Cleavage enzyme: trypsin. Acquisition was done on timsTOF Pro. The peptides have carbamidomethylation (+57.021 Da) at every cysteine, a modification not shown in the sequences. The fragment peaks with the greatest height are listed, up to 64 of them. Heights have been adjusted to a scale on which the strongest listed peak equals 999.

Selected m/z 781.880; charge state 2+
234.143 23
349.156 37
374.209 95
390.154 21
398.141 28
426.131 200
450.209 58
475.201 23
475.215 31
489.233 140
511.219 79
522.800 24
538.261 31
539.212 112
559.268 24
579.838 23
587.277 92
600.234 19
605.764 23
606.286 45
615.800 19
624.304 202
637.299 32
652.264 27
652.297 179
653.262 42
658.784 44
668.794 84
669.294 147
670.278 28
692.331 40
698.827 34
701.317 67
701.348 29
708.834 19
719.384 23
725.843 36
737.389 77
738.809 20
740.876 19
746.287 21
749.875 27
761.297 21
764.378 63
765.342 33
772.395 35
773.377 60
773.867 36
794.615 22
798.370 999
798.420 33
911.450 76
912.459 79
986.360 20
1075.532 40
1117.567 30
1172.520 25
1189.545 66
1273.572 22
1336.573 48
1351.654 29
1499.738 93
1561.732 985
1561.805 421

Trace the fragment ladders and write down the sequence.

The neutral mass calculated from the precursor m/z 781.880 and charge 2+ is 1561.745 Da.

y series from the C-terminal end, starting value H2O + H+ (19.018):
y? 587.277: +568.259 = an open gap
y? 701.317: +114.040 = N
y? 798.370: +97.053 = P
y? 911.450: +113.080 = L/I
y? 1189.545: +278.095 = a gap that may be D + Y, or F + M, or M + M(+15.99) (this step gives no order)
y? 1336.573: +147.028 = M(+15.99)
From the last y ion up to MH+: 226.18 = maybe L/I + L/I

Here is the b series, read from the N-terminus and starting from a proton (1.007):
b? 374.209: +373.202 = an open gap
b? 489.233: +115.024 = D
b? 652.297: +163.064 = Y

Sequence with mass gaps: (226.18 Da)M[Oxidation]DYLPN(568.259 Da). L stands for leucine or isoleucine, which have the same mass.

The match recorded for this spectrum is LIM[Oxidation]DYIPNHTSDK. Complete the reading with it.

LI accounts for the 226.18 gap (calc. 226.168).
HTSDK accounts for the 568.259 gap (calc. 568.261).
Whole peptide: calculated 1561.745 Da, measured 1561.745.

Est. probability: 0.99
Peak annotations:
- b3, 374.209
- int(M[Oxidation]DY), 426.131
- int(PNHT), 450.209
- b4, 489.233
- int(IM[Oxidation]DY), 539.212
- y5, 587.277
- a5, 624.304
- int(PNHTSD), 652.264
- b5, 652.297
- y11++, 668.794
- y6, 701.317
- precursor-CH4SO++, 749.875
- y7, 798.370
- y8, 911.450
- y8 iso1, 912.459
- y10-NH3, 1172.520
- y10, 1189.545
- y11, 1336.573